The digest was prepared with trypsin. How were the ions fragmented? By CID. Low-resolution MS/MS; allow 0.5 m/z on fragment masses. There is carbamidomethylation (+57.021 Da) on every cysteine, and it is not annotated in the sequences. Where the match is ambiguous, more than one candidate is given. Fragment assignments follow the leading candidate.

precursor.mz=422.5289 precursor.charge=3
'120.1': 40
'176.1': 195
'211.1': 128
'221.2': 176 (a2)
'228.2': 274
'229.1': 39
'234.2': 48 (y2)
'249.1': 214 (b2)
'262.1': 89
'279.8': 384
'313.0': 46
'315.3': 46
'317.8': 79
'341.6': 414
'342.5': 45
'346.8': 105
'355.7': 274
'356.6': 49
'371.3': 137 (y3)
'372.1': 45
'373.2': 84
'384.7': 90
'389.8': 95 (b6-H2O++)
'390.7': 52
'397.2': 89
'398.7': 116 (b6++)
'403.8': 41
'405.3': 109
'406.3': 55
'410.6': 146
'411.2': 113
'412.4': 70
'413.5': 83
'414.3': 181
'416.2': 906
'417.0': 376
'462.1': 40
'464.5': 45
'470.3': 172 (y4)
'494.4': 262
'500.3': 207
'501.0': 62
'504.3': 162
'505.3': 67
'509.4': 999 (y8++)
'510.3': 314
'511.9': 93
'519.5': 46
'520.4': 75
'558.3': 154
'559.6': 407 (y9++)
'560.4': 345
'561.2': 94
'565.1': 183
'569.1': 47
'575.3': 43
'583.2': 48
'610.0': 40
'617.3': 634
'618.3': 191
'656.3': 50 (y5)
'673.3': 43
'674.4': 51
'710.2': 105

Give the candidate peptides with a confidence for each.
* FTCNSWVHSK: very strong